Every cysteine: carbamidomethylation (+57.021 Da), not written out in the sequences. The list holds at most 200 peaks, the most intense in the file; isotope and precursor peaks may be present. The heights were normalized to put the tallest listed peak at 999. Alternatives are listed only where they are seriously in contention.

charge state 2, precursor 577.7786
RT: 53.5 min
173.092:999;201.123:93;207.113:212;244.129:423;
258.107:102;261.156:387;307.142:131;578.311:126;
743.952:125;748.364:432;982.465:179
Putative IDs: {"TAAYMQEVNK": "fairly high, 90%"}
Elemental formula: C49H79N13O17S | Mass error: -1.0 ppm | Share of listed intensity explained: 79% | Bonds covered: 4 of 9 | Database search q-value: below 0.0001 | Taxon: Pseudomonas aeruginosa | Measured neutral mass: 1153.543 Da
Fragment ions:
  261.156 y2+
  748.364 y6+
  982.465 y8+
  173.092 b2+
  244.129 b3+
  258.107 internal QE

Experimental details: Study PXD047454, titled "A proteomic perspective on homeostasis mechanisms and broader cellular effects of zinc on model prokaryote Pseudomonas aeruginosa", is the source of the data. Sample origin: Pseudomonas aeruginosa PAO1. Experimental condition: material: cells; medium: M9 minimal medium; time: 16 h (mid-log phase). The sample was digested using trypsin. MS/MS acquired on Q Exactive.